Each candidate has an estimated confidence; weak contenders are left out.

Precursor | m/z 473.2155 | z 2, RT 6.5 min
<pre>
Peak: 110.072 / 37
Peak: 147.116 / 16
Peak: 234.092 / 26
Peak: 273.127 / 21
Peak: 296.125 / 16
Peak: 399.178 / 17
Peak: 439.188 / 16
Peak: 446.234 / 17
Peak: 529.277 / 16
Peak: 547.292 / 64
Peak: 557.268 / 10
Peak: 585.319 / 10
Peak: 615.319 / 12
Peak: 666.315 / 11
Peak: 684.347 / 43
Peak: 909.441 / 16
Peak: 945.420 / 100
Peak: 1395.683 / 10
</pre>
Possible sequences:
  NM(+15.99)HSANQK 0.90
Mods: oxidation on M2; Chemical formula: C36H60N14O14S; Matched intensity: 62%; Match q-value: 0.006
Peak labels:
- 110.07: immonium H
- 234.09: a2
- 529.28: y5-18
- 547.29: y5
- 684.35: y6
- 945.42: prec

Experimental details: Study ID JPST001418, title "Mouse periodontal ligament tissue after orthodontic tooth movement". Material from Mus musculus was analysed. Conditions of this sample: strain: C57BL/6J; material: periodontal ligament, mesial side (compression); treatment: orthodontic tooth movement (Ni-Ti coil spring, 25 gf); time: 14 days. The protease used was trypsin. Instrument = TripleTOF 5600.